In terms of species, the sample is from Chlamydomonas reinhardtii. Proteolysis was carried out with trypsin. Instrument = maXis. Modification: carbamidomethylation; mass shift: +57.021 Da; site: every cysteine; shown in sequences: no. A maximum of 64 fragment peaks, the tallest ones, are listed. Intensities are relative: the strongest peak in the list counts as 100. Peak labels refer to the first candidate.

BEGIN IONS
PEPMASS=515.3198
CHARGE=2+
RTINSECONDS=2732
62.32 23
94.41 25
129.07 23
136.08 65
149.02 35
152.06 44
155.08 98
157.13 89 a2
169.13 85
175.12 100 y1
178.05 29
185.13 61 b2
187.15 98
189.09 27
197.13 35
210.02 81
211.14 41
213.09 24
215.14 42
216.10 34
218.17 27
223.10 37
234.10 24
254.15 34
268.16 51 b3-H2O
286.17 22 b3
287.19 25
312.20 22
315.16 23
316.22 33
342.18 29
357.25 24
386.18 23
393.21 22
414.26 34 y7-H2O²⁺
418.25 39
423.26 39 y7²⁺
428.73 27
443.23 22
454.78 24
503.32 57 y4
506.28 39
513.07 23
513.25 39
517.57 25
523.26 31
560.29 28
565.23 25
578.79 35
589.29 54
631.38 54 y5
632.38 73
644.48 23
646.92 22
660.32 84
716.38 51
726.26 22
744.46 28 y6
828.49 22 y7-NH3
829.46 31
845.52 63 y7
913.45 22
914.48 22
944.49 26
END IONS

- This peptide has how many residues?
  A total of 9 residues.

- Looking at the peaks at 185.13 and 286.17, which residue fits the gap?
  Observed difference: 101.04. Matching residue: threonine (T). Residue mass: 101.05.

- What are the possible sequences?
  ALTLQSLKR
Assignment confidence: 0.98